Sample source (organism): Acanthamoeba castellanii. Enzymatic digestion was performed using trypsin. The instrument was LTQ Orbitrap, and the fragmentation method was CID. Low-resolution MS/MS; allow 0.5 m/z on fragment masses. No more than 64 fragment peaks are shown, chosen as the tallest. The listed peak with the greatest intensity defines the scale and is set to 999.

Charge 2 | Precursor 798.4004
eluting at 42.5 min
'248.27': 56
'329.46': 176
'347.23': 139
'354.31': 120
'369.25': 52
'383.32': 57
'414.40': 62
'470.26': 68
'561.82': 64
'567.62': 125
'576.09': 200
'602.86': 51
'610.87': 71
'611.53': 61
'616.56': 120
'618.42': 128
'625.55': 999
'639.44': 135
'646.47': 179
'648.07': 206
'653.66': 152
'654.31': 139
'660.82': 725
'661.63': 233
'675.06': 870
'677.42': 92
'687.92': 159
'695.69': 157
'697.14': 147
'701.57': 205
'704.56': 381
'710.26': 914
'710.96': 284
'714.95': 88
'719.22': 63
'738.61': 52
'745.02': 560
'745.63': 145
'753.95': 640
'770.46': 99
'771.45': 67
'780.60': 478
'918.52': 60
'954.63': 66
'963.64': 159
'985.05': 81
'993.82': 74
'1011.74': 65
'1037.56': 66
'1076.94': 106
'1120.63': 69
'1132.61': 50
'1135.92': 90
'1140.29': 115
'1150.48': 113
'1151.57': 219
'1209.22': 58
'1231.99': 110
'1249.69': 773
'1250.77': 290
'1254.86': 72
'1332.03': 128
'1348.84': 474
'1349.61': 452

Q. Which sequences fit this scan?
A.
* ELVDEHGADALVVASA (prob. 99%)

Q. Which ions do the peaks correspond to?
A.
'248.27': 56 y3
'329.46': 176 ?
'347.23': 139 y4
'354.31': 120 ?
'369.25': 52 ?
'383.32': 57 ?
'414.40': 62 ?
'470.26': 68 ?
'561.82': 64 ?
'567.62': 125 ?
'576.09': 200 b11++
'602.86': 51 ?
'610.87': 71 ?
'611.53': 61 ?
'616.56': 120 ?
'618.42': 128 ?
'625.55': 999 b12++
'639.44': 135 ?
'646.47': 179 ?
'648.07': 206 ?
'653.66': 152 ?
'654.31': 139 ?
'660.82': 725 ?
'661.63': 233 ?
'675.06': 870 b13++
'677.42': 92 y14++
'687.92': 159 ?
'695.69': 157 ?
'697.14': 147 ?
'701.57': 205 ?
'704.56': 381 ?
'710.26': 914 ?
'710.96': 284 ?
'714.95': 88 ?
'719.22': 63 ?
'738.61': 52 ?
'745.02': 560 ?
'745.63': 145 y8
'753.95': 640 b15++
'770.46': 99 ?
'771.45': 67 ?
'780.60': 478 b7
'918.52': 60 ?
'954.63': 66 ?
'963.64': 159 ?
'985.05': 81 ?
'993.82': 74 ?
'1011.74': 65 ?
'1037.56': 66 b10
'1076.94': 106 ?
'1120.63': 69 ?
'1132.61': 50 b11-H2O
'1135.92': 90 ?
'1140.29': 115 ?
'1150.48': 113 b11
'1151.57': 219 ?
'1209.22': 58 ?
'1231.99': 110 ?
'1249.69': 773 b12
'1250.77': 290 b12 isotope
'1254.86': 72 y13
'1332.03': 128 ?
'1348.84': 474 b13
'1349.61': 452 ?

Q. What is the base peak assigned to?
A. The m/z 625.55 peak is b12++, meaning the first 12 residues (ELVDEHGADALV), charge 2+.